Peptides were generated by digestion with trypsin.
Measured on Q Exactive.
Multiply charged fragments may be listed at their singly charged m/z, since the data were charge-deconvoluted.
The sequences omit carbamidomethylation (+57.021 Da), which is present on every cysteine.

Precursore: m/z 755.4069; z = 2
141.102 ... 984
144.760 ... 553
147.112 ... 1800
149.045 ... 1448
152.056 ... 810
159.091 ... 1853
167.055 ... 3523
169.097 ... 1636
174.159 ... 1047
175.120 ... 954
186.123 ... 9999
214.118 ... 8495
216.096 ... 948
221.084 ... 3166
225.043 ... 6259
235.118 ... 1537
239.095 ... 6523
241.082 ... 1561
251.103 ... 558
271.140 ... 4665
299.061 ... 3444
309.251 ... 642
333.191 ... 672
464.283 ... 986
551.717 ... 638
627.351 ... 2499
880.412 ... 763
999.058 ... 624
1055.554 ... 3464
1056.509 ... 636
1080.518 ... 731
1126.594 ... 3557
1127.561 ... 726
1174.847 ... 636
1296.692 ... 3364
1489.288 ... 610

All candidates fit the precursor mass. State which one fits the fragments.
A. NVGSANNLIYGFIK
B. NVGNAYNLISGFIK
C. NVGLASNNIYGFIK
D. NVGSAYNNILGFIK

Answer: C (NVGLASNNIYGFIK). b and y ions matched in the spectrum: 6 for A, 5 for B, 8 for C and 5 for D.

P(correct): 0.99
Assignments: y1 147.112 | y4 464.283 | y5 627.351 | y9 1055.554 | y10 1126.594 | y12 1296.692 | b2 214.118 | b3 271.140 | a2 186.123